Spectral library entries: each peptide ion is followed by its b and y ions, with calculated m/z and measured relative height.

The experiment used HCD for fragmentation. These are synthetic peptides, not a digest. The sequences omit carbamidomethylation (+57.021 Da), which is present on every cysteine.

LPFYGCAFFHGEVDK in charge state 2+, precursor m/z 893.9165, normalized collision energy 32
productMz:147.113; i:16; id:y1
productMz:211.144; i:60; id:b2
productMz:262.140; i:26; id:y2
productMz:358.213; i:33; id:b3
productMz:361.208; i:14; id:y3
productMz:490.251; i:2; id:y4
productMz:521.276; i:10; id:b4
productMz:547.272; i:52; id:y5
productMz:578.297; i:3; id:b5
productMz:605.271; i:8; id:y10(2+)
productMz:633.782; i:11; id:y11(2+)
productMz:649.295; i:7; id:b11(2+)
productMz:684.331; i:46; id:y6
productMz:713.816; i:11; id:b12(2+)
productMz:715.314; i:29; id:y12(2+)
productMz:738.328; i:3; id:b6
productMz:788.848; i:24; id:y13(2+)
productMz:809.365; i:2; id:b7
productMz:820.864; i:4; id:b14(2+)
productMz:831.400; i:32; id:y7
productMz:837.375; i:100; id:y14(2+)
productMz:978.468; i:35; id:y8
productMz:1049.505; i:23; id:y9
productMz:1209.536; i:23; id:y10
productMz:1240.561; i:7; id:b10
productMz:1266.557; i:93; id:y11
productMz:1297.582; i:3; id:b11
productMz:1426.625; i:3; id:b12
productMz:1429.620; i:77; id:y12
productMz:1576.689; i:45; id:y13
productMz:1673.742; i:3; id:y14

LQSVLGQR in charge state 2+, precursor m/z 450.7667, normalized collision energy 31
productMz:175.119; i:6; id:y1
productMz:237.145; i:1; id:y4(2+)
productMz:242.150; i:16; id:b2
productMz:303.178; i:1; id:y2
productMz:329.182; i:4; id:b3
productMz:360.199; i:17; id:y3
productMz:428.250; i:2; id:b4
productMz:473.283; i:21; id:y4
productMz:572.352; i:13; id:y5
productMz:659.383; i:100; id:y6
productMz:787.442; i:9; id:y7

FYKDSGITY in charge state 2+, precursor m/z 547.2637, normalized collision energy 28
productMz:182.081; i:95; id:y1
productMz:283.129; i:100; id:y2
productMz:311.139; i:7; id:b2
productMz:392.198; i:16; id:y7(2+)
productMz:406.203; i:2; id:b7(2+)
productMz:439.234; i:2; id:b3
productMz:456.727; i:19; id:b8(2+)
productMz:554.261; i:9; id:b4
productMz:641.293; i:3; id:b5
productMz:698.314; i:20; id:b6
productMz:783.388; i:38; id:y7
productMz:811.398; i:57; id:b7
productMz:912.446; i:24; id:b8
productMz:946.452; i:8; id:y8

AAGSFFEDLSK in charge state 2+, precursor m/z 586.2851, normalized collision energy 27
productMz:143.081; i:57; id:b2
productMz:147.113; i:5; id:y1
productMz:200.103; i:16; id:b3
productMz:234.145; i:16; id:y2
productMz:287.135; i:15; id:b4
productMz:347.229; i:15; id:y3
productMz:434.203; i:5; id:b5
productMz:443.221; i:13; id:y7(2+)
productMz:462.256; i:11; id:y4
productMz:486.737; i:4; id:y8(2+)
productMz:515.248; i:7; id:y9(2+)
productMz:550.767; i:10; id:y10(2+)
productMz:581.272; i:1; id:b6
productMz:591.298; i:22; id:y5
productMz:710.314; i:1; id:b7
productMz:738.367; i:62; id:y6
productMz:825.341; i:2; id:b8
productMz:885.435; i:49; id:y7
productMz:972.467; i:22; id:y8
productMz:1029.489; i:100; id:y9
productMz:1100.526; i:8; id:y10

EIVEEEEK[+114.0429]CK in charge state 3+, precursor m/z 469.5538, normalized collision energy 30
productMz:147.113; i:27; id:y1
productMz:243.134; i:26; id:b2
productMz:275.144; i:3; id:y3(2+)
productMz:307.143; i:100; id:y2
productMz:339.666; i:4; id:y4(2+)
productMz:342.202; i:4; id:b3
productMz:404.187; i:10; id:y5(2+)
productMz:468.708; i:18; id:y6(2+)
productMz:471.245; i:5; id:b4
productMz:533.229; i:34; id:y7(2+)
productMz:549.281; i:87; id:y3
productMz:582.764; i:44; id:y8(2+)
productMz:600.288; i:4; id:b5
productMz:678.324; i:66; id:y4
productMz:807.367; i:63; id:y5
productMz:858.373; i:3; id:b7
productMz:936.409; i:82; id:y6
productMz:1065.452; i:28; id:y7

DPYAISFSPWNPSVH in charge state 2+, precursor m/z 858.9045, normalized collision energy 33
productMz:156.077; i:61; id:y1
productMz:213.087; i:27; id:b2
productMz:255.145; i:13; id:y2
productMz:342.177; i:5; id:y3
productMz:376.150; i:81; id:b3
productMz:418.706; i:2; id:y7(2+)
productMz:439.230; i:85; id:y4
productMz:447.187; i:100; id:b4
productMz:553.273; i:16; id:y5
productMz:560.271; i:21; id:b5
productMz:647.304; i:8; id:b6
productMz:739.352; i:4; id:y6
productMz:836.405; i:26; id:y7
productMz:881.404; i:3; id:b8
productMz:923.437; i:13; id:y8
productMz:1070.505; i:6; id:y9
productMz:1157.537; i:16; id:y10
productMz:1270.621; i:6; id:y11
productMz:1341.659; i:3; id:y12

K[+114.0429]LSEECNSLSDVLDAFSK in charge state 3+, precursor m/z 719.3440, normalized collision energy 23
productMz:147.113; i:2; id:y1
productMz:234.145; i:9; id:y2
productMz:351.177; i:1; id:b5(2+)
productMz:356.229; i:9; id:b2
productMz:381.213; i:7; id:y3
productMz:390.219; i:2; id:y7(2+)
productMz:431.192; i:2; id:b6(2+)
productMz:443.261; i:2; id:b3
productMz:452.250; i:7; id:y4
productMz:488.214; i:7; id:b7(2+)
productMz:491.248; i:7; id:y9(2+)
productMz:531.730; i:45; id:b8(2+)
productMz:547.790; i:7; id:y10(2+)
productMz:567.277; i:25; id:y5
productMz:572.304; i:4; id:b4
productMz:588.272; i:25; id:b9(2+)
productMz:591.306; i:2; id:y11(2+)
productMz:631.788; i:17; id:b10(2+)
productMz:648.328; i:3; id:y12(2+)
productMz:680.361; i:51; id:y6
productMz:689.301; i:25; id:b11(2+)
productMz:701.346; i:8; id:b5
productMz:728.343; i:4; id:y13(2+)
productMz:738.835; i:19; id:b12(2+)
productMz:779.430; i:17; id:y7
productMz:792.864; i:1; id:y14(2+)
productMz:795.377; i:5; id:b13(2+)
productMz:852.891; i:3; id:b14(2+)
productMz:861.377; i:7; id:b6
productMz:888.409; i:3; id:b15(2+)
productMz:894.457; i:33; id:y8
productMz:900.901; i:2; id:y16(2+)
productMz:961.944; i:2; id:b16(2+)
productMz:975.420; i:6; id:b7
productMz:981.489; i:100; id:y9
productMz:1062.452; i:15; id:b8
productMz:1094.573; i:16; id:y10
productMz:1175.536; i:6; id:b9
productMz:1181.605; i:6; id:y11
productMz:1295.648; i:2; id:y12
productMz:1377.595; i:2; id:b11